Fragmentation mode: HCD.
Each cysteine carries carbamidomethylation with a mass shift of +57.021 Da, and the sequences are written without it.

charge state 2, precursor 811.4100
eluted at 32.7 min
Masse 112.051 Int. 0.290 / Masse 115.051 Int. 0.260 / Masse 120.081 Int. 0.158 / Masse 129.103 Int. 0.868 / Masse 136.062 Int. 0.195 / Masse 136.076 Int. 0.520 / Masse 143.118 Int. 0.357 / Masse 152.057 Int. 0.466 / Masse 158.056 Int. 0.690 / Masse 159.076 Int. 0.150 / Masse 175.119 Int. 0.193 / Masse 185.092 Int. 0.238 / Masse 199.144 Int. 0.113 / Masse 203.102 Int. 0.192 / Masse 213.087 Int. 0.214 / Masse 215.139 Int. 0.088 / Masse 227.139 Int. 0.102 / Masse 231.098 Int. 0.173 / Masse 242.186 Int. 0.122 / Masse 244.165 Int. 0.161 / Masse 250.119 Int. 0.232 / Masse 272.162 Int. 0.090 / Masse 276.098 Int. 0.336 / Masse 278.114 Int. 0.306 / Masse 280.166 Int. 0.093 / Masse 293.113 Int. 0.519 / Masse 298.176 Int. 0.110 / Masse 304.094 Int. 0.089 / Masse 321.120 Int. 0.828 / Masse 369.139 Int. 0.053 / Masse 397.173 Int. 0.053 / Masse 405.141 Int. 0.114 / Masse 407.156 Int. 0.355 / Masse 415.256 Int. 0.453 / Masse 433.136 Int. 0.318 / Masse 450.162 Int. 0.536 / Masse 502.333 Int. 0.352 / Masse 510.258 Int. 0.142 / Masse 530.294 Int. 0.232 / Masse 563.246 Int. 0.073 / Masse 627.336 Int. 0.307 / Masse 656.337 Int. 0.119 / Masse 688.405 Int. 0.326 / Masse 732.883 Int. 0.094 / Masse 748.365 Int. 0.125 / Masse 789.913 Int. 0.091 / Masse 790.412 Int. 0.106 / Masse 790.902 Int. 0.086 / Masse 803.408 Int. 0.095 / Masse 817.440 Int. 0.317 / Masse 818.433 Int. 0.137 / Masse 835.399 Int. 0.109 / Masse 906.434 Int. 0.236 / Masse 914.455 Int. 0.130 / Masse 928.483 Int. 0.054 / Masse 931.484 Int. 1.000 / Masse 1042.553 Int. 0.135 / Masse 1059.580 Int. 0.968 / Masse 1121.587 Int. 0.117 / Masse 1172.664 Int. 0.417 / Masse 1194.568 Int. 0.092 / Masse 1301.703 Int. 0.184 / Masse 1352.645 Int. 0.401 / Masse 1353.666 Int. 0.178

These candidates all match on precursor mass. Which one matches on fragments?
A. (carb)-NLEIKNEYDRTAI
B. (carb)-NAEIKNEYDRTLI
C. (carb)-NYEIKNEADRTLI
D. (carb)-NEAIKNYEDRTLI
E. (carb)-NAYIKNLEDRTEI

Candidate C. Matched b and y ions per candidate: 2 for A, 3 for B, 13 for C, 3 for D and 2 for E.

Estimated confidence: 0.99
Ion assignments:
  136.076 Y immonium
  158.056 b(1)
  215.139 int. TL
  242.186 int. IK
  293.113 int. YE
  304.094 b(2)-NH3
  321.120 b(2)
  433.136 b(3)-NH3
  450.162 b(3)
  502.333 y(4)
  530.294 y(9)++
  563.246 b(4)
  688.405 y(6)
  732.883 y(12)++
  817.440 y(7)
  914.455 y(8)-NH3
  931.484 y(8)
  1042.553 y(9)-NH3
  1059.580 y(9)
  1172.664 y(10)
  1301.703 y(11)